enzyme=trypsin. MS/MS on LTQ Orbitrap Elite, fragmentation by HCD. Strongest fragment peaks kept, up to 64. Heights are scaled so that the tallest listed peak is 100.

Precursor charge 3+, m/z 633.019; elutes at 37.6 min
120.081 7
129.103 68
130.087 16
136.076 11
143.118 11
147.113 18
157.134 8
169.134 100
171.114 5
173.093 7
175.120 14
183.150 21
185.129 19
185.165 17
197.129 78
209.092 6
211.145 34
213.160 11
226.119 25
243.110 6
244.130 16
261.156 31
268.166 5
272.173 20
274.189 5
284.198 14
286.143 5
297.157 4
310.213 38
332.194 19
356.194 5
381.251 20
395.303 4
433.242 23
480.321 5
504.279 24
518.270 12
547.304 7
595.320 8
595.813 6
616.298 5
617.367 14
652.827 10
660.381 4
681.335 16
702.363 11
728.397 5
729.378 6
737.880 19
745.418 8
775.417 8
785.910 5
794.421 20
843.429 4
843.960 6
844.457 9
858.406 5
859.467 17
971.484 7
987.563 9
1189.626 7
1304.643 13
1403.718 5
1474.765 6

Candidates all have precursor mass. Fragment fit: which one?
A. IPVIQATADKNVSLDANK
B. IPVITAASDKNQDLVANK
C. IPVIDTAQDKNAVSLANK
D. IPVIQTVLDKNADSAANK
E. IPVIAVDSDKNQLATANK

IPVIAVDSDKNQLATANK, labeled E.

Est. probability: 0.99
Labelled peaks: y1-H2O 129.103; y1-NH3 130.087; internal AV-CO 143.118; y1 147.113; internal IA-CO 157.134; internal PV-CO 169.134; internal AV 171.114; internal AT 173.093; a2 183.150; internal IA 185.129; internal VI-CO 185.165; internal PV 197.129; b2 211.145; internal VI 213.160; internal NQ 243.110; y2-NH3 244.130; y2 261.156; internal VIA 284.198; internal AVD 286.143; b3 310.213; y3 332.194; internal NQL 356.194; internal PVIA 381.251; y4 433.242; internal PVIAV 480.321; y5 504.279; y11++ 595.320; y6 617.367; y12++ 652.827; y13++ 702.363; y7-NH3 728.397; y14++ 737.880; y7 745.418; y15-NH3++ 785.910; y15++ 794.421; y16++ 843.960; y16++ iso1 844.457; y8 859.467; y9 987.563; y11 1189.626; y12 1304.643; y13 1403.718; y14 1474.765